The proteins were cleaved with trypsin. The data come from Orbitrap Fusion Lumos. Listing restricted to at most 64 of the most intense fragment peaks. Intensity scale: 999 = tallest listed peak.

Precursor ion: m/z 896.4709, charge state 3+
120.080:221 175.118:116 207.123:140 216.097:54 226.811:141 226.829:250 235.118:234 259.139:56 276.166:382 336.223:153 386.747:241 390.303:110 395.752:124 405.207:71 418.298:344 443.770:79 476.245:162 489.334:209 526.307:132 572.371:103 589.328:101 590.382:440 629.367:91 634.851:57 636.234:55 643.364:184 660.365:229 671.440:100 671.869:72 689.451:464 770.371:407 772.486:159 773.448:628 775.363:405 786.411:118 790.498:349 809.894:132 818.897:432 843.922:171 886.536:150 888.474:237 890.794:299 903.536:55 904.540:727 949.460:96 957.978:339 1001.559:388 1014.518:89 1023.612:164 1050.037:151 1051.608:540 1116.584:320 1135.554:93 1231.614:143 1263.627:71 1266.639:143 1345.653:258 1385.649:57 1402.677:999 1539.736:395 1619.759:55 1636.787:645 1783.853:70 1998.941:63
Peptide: [TMTpro]-IATVTNFPHGNDDIDIALAETR, probability 99%
Elemental formula: C111[13C]7H188N30[15N]2O39
Monoisotopic mass: 2686.3887 Da
Precursor error: +0.8 ppm
Matched intensity: 87%
Bond coverage: 21 of 21
Ions assigned: 120.080 -> F immonium, 175.118 -> y1, 207.123 -> int. PH-CO, 216.097 -> int. TN, 235.118 -> int. PH, 259.139 -> y2-NH3, 276.166 -> y2, 390.303 -> a1, 405.207 -> y3, 418.298 -> b1, 476.245 -> y4, 489.334 -> b2, 572.371 -> b3-H2O, 589.328 -> y5, 590.382 -> b3, 634.851 -> b9-NH3++, 636.234 -> int. PHGNDD, 643.364 -> b9++, 660.365 -> y6, 671.440 -> b4-H2O, 671.869 -> b10++, 689.451 -> b4, 770.371 -> y14++, 772.486 -> b5-H2O, 773.448 -> y7, 786.411 -> b12++, 790.498 -> b5, 809.894 -> y15-H2O++, 818.897 -> y15++, 843.922 -> b13++, 886.536 -> b6-H2O, 888.474 -> y8, 890.794 -> prec-NH3+++, 904.540 -> b6, 949.460 -> y17++, 957.978 -> b15++, 1001.559 -> y9, 1014.518 -> b16++, 1023.612 -> a7, 1050.037 -> b17++, 1051.608 -> b7, 1116.584 -> y10, 1135.554 -> y21++, 1231.614 -> y11, 1345.653 -> y12, 1385.649 -> y13-NH3, 1402.677 -> y13, 1539.736 -> y14, 1619.759 -> y15-NH3, 1636.787 -> y15, 1783.853 -> y16, 1998.941 -> y18